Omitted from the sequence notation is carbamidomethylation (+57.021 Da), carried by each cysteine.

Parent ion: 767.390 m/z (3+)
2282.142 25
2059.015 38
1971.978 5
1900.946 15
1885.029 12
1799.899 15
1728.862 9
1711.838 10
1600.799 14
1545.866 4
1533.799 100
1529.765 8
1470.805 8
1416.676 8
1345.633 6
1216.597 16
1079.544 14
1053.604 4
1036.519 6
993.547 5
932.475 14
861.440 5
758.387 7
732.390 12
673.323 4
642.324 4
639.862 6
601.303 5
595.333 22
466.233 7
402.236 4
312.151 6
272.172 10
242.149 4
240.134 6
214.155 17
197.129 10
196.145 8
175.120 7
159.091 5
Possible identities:
#1 QISATAQALAEHFAEHPHVSR	near certain, 99%
Mods: none
Elemental formula: C100H154N32O31
Intensity explained: 51%
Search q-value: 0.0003
From protein: Cystathionine gamma-synthase (metB3, A0ABY3ZDI7)
Residues: 277-297
Organism: Streptomyces rimosus
Neutral mass: 2299.148 Da
Residues whose order the peaks leave open: Q1-I2, P17-S20
Ions assigned:
| m/z | ion |
|---|---|
| 175.12 | y1+ |
| 595.33 | y5+ |
| 732.39 | y6+ |
| 861.44 | y7+ |
| 932.48 | y8+ |
| 1079.54 | y9+ |
| 1216.60 | y10+ |
| 1345.63 | y11+ |
| 673.32 | y11++ |
| 1416.68 | y12+ |
| 1529.77 | y13+ |
| 1600.80 | y14+ |
| 1728.86 | y15+ |
| 1799.90 | y16+ |
| 1900.95 | y17+ |
| 1971.98 | y18+ |
| 2059.02 | y19+ |
| 242.15 | b2+ |
| 1711.84 | y15-NH3+ |
| 312.15 | b3-NH3+ |
| 214.16 | a2+ |

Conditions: Taxon: Streptomyces rimosus subsp. rimosus. Recorded for this sample: material: cells. Proteins were cut into peptides with trypsin. Analysis was carried out on Q Exactive HF. Multiply charged fragments may be listed at their singly charged m/z, since the data were charge-deconvoluted.